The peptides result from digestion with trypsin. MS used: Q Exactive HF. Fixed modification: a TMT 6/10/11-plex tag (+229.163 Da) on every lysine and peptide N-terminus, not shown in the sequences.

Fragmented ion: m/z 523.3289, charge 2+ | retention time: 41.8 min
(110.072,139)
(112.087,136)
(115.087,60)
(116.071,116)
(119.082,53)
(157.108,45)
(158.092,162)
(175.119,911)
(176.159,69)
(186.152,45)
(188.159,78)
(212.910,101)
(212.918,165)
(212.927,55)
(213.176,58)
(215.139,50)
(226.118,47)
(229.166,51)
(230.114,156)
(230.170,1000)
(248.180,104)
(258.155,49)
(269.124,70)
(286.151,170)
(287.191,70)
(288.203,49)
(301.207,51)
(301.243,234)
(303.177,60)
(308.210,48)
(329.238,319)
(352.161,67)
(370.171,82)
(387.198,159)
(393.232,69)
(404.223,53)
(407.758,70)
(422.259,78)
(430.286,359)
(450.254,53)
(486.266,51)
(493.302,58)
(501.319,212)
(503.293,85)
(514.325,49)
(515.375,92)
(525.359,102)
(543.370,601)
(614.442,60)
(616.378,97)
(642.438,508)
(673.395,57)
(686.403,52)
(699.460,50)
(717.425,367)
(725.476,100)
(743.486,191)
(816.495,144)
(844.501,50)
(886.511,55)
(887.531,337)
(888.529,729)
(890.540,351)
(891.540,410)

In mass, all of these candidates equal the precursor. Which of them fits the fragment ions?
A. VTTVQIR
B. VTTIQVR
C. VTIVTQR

C

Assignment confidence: very high, 99%
Fragment annotation: cleaved tag (230.170), y1 (175.119), b3 (543.370), b4 (642.438), y6 (717.425), b2 (430.286), b1 (329.238), a1 (301.243), b5 (743.486), y2-NH3 (286.151), y1-NH3 (158.092), y3-NH3 (387.198), internal-TQ (230.114), Imm-R-NH3 (112.087), b3-H2O (525.359), b5-H2O (725.476), y5 (616.378), a3 (515.375), y4 (503.293), a4 (614.442), y2 (303.177), y3 (404.223), y4-NH3 (486.266), internal-TI (215.139), precursor-H2O^2 (514.325), y1-H2O (157.108)